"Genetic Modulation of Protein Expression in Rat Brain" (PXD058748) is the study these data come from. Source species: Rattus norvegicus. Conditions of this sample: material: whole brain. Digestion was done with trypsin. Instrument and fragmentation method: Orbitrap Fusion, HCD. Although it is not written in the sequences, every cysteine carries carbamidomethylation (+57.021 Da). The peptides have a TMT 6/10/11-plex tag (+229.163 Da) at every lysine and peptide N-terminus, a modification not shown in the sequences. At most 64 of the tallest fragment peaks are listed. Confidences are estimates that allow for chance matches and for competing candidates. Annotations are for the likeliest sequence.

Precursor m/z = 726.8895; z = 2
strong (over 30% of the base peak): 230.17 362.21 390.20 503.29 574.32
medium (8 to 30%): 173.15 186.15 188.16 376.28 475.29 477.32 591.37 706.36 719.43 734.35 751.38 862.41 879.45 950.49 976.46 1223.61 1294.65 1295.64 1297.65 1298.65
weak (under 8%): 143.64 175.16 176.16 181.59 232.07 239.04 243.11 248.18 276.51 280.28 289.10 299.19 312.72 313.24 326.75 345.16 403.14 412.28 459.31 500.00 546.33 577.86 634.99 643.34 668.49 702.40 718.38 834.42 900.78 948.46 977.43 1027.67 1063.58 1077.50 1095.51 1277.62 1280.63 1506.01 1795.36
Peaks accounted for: 376.28 = y1; 477.32 = y2; 591.37 = y3; 719.43 = y4; 879.45 = y5; 950.49 = y6; 1063.58 = y7; 390.20 = b1; 503.29 = b2; 574.32 = b3; 734.35 = b4; 862.41 = b5; 976.46 = b6; 1077.50 = b7; 459.31 = y2-18; 702.40 = y4-17; 362.21 = a1; 475.29 = a2; 546.33 = a3; 706.36 = a4; 834.42 = a5; 948.46 = a6; 718.38 = p-17^2; 232.07 = AC internal; 243.11 = QN internal; 289.10 = CQ internal; 345.16 = IAC internal; 403.14 = CQN internal; 230.17 = whole tag
ID: CIACQNTK
Certainty: 99%
Modifications: only the fixed ones; Precursor error: +1.0 ppm; Explained intensity: 76%; Protein match: E3 SUMO-protein ligase RanBP2 (Ranbp2, A0A8I5YC36); Residues: 1430-1437; Precursor neutral mass: 1451.764 Da; Order not shown by the fragments: none